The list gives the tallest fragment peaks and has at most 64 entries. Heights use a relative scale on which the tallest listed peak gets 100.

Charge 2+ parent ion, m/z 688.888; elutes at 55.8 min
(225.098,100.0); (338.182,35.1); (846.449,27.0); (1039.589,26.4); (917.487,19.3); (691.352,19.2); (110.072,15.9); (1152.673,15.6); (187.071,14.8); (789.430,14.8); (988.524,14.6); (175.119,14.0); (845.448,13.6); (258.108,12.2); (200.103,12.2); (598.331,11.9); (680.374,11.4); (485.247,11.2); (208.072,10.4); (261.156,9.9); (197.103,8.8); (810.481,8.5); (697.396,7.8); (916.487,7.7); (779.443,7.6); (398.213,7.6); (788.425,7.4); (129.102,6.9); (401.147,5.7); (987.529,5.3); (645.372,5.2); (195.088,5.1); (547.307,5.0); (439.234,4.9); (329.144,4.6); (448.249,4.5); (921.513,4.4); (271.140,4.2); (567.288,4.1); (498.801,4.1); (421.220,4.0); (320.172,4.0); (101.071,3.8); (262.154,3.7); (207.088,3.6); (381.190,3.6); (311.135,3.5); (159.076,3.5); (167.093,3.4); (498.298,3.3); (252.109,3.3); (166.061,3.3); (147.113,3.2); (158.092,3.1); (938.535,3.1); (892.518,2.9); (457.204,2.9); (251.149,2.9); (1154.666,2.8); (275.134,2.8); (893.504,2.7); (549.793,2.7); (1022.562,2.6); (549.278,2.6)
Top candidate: SHITQLVLSHNK (prob. 0.99)
Modified residues: none
Matched intensity: 57%
Cleavages seen: 11 of 11
Source protein: Ras suppressor protein 1 (RSU1, Q15404)
Location: 40-51
Protein's organism: Homo sapiens
Precursor neutral mass: 1375.761 Da
Order taken from the database: none
Fragment matches:
  147.11 y1
  261.16 y2
  398.21 y3
  485.25 y4
  598.33 y5
  697.40 y6
  810.48 y7
  938.54 y8
  1039.59 y9
  1152.67 y10
  645.37 y11^2
  225.10 b2
  338.18 b3
  439.23 b4
  567.29 b5
  680.37 b6
  779.44 b7
  892.52 b8
  129.10 y1-18
  381.19 y3-17
  921.51 y8-17
  1022.56 y9-17
  207.09 b2-18
  320.17 b3-18
  421.22 b4-18
  549.28 b5-18
  197.10 a2
  251.15 int HI
  252.11 int HN
  101.07 Imm-Q
  110.07 Imm-H

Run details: Sample origin: Homo sapiens. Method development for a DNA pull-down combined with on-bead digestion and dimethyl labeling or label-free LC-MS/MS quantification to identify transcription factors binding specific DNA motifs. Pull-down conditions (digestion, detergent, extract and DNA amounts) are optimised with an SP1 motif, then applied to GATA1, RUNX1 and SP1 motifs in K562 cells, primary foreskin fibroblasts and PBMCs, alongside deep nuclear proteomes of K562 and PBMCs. Dissociation method: HCD.